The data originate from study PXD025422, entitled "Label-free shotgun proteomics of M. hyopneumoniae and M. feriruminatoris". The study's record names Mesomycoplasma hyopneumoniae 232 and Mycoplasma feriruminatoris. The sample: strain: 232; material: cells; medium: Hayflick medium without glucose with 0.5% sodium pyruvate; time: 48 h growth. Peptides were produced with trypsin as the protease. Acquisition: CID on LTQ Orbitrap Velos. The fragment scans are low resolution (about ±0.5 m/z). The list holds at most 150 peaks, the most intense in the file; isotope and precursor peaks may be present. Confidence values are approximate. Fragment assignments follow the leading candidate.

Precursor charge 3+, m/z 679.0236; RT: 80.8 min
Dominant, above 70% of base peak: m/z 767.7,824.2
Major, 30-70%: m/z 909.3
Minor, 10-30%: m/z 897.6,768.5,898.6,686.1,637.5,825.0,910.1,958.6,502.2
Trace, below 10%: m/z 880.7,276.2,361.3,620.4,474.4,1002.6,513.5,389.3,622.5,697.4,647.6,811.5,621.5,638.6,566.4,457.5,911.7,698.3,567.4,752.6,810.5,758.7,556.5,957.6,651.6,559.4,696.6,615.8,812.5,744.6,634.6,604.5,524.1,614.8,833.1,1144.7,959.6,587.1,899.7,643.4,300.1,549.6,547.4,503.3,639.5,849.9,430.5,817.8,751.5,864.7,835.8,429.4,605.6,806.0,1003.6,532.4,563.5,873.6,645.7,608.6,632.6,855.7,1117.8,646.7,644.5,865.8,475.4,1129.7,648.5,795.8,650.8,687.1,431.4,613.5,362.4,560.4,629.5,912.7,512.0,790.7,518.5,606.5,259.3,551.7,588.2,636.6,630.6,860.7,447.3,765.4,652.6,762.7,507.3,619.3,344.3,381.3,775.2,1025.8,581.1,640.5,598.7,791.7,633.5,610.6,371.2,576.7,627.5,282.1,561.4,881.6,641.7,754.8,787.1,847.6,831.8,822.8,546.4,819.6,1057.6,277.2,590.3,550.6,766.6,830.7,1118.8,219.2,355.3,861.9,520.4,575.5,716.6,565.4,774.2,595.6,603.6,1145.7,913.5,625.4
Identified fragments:
y7+	873.6
y8+	1002.6
y12++	686.1
y14++	824.2
y15++	880.7
y16++	909.3
b3+	276.2
b4+	389.3
y4+ or b5+	502.2
y11++ or b12-H2O++	637.5
y13++ or b14++	767.7
y8+ iso1	1003.6
Peptide: AFGLLYPGVN(deam)EELEQARK (50%) or AFGLLYPGVNEELEQ(deam)ARK (45%)
Positional isomers that this scan does not fully resolve.
Protein's organism: Mesomycoplasma hyopneumoniae | Precursor neutral mass: 2034.049 Da